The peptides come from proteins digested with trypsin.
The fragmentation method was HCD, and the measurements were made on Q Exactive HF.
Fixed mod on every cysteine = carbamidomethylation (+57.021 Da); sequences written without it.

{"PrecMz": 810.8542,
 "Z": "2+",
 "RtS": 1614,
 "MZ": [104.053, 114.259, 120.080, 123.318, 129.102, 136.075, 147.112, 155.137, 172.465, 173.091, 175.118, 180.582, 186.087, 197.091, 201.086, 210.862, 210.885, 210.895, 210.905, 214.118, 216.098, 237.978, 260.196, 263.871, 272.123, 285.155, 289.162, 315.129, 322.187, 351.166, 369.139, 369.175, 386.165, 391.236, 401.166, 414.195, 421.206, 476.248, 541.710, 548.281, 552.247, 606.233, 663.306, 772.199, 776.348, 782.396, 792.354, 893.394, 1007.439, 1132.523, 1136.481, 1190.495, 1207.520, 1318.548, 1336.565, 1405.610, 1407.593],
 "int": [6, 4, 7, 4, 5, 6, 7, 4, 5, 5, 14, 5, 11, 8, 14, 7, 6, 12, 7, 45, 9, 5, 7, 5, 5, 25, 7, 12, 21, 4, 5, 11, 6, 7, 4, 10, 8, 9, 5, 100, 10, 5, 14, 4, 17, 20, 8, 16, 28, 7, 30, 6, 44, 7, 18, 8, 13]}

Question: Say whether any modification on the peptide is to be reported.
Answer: None to report.

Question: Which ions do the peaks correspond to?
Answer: 175.118 is y1 +R, 322.187 is y2 +F, 548.281 is y4 +PE, 663.306 is y5 +D, 792.354 is y6 +E, 893.394 is y7 +T, 1007.439 is y8 +N, 1136.481 is y9 +E, 1207.520 is y10 +A, 1336.565 is y11 +E, 1407.593 is y12 +A, 214.118 is b2 +VN, 285.155 is b3 +A, 414.195 is b4 +E, 1190.495 is y10-NH3, 1318.548 is y11-H2O, 197.091 is b2-NH3, 173.091 is internal AE-CO, 186.087 is internal NA, 201.086 is internal AE, 216.098 is internal NT, 272.123 is internal AEA, 315.129 is internal NAE, 386.165 is internal NAEA, 401.166 is internal AEAE, 120.080 is F immonium

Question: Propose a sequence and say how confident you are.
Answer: {"VNAEAENTEDPEFR": "99%"}

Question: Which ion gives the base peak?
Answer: m/z 548.281 is due to y4, that is, the last 4 residues (PEFR), charge 1+.

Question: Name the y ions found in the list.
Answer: y1, y2, y4, y5, y6, y7, y8, y9, y10, y11 and y12.